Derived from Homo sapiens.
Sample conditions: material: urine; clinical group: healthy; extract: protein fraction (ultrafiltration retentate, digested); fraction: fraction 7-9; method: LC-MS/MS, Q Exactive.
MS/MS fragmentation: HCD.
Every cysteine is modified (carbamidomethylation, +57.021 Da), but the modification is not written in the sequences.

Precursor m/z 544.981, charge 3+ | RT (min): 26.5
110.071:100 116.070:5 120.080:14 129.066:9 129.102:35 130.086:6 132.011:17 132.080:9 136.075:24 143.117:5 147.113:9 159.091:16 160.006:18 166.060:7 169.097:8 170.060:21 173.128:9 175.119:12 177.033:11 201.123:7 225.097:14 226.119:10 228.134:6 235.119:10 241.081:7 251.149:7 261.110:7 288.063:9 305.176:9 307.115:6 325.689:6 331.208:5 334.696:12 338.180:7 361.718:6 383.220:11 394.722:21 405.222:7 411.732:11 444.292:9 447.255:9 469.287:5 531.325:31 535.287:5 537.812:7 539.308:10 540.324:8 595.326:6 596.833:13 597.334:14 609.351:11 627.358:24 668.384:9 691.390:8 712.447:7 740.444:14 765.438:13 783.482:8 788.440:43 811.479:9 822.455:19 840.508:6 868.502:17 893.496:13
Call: RAGLAASLAGPHSIVGR
Chance of being right: 99%
Mods: none
Monoisotopic mass: 1631.9220 Da
Explained intensity: 56%
Bond coverage: 11 of 16
From protein: Extracellular superoxide dismutase [Cu-Zn] (SOD3, P08294)
Position in protein: 160-176
Protein's organism: Homo sapiens
Precursor neutral mass: 1631.921 Da
Order not shown by the fragments: R1-A5, V15-G16
Ions assigned:
110.071 100 immonium H
116.070 5 ?
120.080 14 ?
129.066 9 AG internal
129.102 35 ?
130.086 6 ?
132.011 17 ?
132.080 9 ?
136.075 24 ?
143.117 5 ?
147.113 9 ?
159.091 16 ?
160.006 18 ?
166.060 7 ?
169.097 8 ?
170.060 21 ?
173.128 9 SL-CO internal
175.119 12 y1
177.033 11 ?
201.123 7 SL internal
225.097 14 HS internal
226.119 10 AGP internal
228.134 6 ?
235.119 10 PH internal
241.081 7 ?
251.149 7 ?
261.110 7 ?
288.063 9 ?
305.176 9 b7-H2O²⁺
307.115 6 ?
325.689 6 y6-H2O²⁺
331.208 5 y3
334.696 12 y6²⁺
338.180 7 HSI internal
361.718 6 b8-H2O²⁺
383.220 11 y7²⁺
394.722 21 ?
405.222 7 ?
411.732 11 y8²⁺
444.292 9 y4
447.255 9 y9²⁺
469.287 5 b5
531.325 31 y5
535.287 5 ?
537.812 7 ?
539.308 10 precursor-NH3³⁺
540.324 8 b6
595.326 6 b13²⁺
596.833 13 ?
597.334 14 ?
609.351 11 b7-H2O
627.358 24 b7
668.384 9 y6
691.390 8 ?
712.447 7 a8
740.444 14 b8
765.438 13 y7
783.482 8 a9
788.440 43 ?
811.479 9 b9
822.455 19 y8
840.508 6 a10
868.502 17 b10
893.496 13 y9